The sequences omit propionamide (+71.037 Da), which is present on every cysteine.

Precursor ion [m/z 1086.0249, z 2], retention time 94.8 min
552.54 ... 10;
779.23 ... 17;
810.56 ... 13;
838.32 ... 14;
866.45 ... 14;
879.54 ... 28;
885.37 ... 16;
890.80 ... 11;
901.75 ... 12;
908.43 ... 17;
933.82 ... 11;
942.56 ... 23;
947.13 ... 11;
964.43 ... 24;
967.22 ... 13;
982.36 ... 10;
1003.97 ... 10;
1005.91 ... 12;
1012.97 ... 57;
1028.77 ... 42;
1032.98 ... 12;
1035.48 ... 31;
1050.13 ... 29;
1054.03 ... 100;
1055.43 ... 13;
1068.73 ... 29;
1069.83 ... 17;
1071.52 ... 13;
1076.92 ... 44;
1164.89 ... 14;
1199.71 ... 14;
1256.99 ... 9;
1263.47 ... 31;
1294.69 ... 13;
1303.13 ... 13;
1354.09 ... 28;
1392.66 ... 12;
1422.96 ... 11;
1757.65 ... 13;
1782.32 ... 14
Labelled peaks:
1263.47 y11+
1392.66 y12+ +E
1757.65 y15+ +TTY
879.54 y15++
964.43 y17++ +GI
1028.77 y18++ +K
779.23 b7+
908.43 b8+ +E
1012.97 b18++
1076.92 parent-H2O++
First choice: DKGITTYEAADHYAM(ox)DIIK [good]
PTMs: oxidation on M15 | Mass error: +4.6 ppm | Explained intensity: 34% | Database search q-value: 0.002 | Protein: Glu/Leu/Phe/Val dehydrogenase (CPZ25_019405, A0A4P9CF56) | Position in protein: 325-343 | Precursor neutral mass: 2170.035 Da | Residues the ladder does not order: G3-I4, T5-Y7, A9-I18

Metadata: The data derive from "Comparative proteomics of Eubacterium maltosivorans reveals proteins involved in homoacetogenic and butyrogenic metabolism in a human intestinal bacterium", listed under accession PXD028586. Biological source: Eubacterium maltosivorans. Eubacterium maltosivorans, a human intestinal acetogen, was grown on lactate plus acetate, on H2/CO2, or on glucose to find proteins involved in lactate use and in the Wood-Ljungdahl pathway. Cell proteomes from each growth condition (three biological replicates each) were compared. Sample details: material: cells; time: late exponential phase. Protease used: trypsin. Note that the data were acquired on LTQ Orbitrap with CID fragmentation. The fragment scans are low resolution (about ±0.5 m/z).